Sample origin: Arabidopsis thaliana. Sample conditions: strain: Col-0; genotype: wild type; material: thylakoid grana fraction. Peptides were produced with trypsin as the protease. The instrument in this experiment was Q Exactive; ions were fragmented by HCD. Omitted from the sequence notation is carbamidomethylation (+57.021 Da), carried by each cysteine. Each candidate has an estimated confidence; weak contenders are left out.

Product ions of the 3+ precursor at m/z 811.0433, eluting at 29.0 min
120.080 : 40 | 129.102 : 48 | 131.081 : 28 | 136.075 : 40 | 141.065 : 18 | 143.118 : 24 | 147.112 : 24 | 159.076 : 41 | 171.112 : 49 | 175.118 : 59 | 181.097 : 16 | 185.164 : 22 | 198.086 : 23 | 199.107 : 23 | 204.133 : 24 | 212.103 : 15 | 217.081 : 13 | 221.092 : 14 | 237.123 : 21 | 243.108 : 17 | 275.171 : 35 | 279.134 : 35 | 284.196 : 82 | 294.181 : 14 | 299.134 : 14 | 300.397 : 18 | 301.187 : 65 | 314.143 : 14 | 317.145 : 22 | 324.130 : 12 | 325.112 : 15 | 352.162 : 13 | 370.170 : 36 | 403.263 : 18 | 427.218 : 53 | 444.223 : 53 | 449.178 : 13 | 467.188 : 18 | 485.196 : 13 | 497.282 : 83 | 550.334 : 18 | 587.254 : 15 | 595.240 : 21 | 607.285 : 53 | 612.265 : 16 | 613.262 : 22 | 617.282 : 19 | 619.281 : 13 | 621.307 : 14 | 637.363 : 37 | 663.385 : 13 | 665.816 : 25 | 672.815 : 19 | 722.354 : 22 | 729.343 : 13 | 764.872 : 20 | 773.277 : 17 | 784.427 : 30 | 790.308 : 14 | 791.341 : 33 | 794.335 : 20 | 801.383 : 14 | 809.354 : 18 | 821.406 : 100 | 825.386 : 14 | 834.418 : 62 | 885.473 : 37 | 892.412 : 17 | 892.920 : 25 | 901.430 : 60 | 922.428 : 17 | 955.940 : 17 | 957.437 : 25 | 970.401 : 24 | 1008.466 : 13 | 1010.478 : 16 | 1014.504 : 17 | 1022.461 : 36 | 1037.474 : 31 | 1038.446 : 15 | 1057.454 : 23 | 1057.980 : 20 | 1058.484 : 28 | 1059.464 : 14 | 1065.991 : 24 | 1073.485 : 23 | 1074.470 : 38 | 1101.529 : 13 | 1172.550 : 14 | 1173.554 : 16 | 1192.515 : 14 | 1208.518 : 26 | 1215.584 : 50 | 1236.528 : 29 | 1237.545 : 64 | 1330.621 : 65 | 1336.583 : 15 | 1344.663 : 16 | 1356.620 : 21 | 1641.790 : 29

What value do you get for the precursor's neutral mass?
From (m/z − 1.00728) × 3 we get 2430.108 Da.

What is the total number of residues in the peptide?
Peptide length = 24 residues.

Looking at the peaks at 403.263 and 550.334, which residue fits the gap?
With a residue mass of 147.068, phenylalanine (F) matches the gap of 147.071.

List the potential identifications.
GTGTANQCPTIDGGSETFSFKAGK
Posterior probability: 0.99

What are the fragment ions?
- y1+, 147.112
- y2+, 204.133
- y3+, 275.171
- y4+, 403.263
- y5+, 550.334
- y6+, 637.363
- y7+, 784.427
- y8+, 885.473
- y9+, 1014.504
- y12+, 1215.584
- y13+, 1330.621
- y13++, 665.816
- y14++, 722.354
- y16+, 1641.790
- y16++, 821.406
- y17++, 901.430
- y19++, 1022.461
- y20++, 1057.980
- b2+, 159.076
- b4+, 317.145
- b8+, 790.308
- y1-H2O+, 129.102
- y17-H2O++, 892.412
- y17-NH3++, 892.920
- b2-H2O+, 141.065
- b3-H2O+, 198.086
- b4-H2O+, 299.134
- b5-H2O+, 370.170
- b6-NH3+, 485.196
- b7-H2O+, 612.265
- b7-NH3+, 613.262
- b8-NH3+, 773.277
- b10-H2O+, 970.401
- a2+, 131.081
- internal ANQ, 314.143
- internal PTID, 427.218
- imm F, 120.080
- y20++ isotope, 1058.484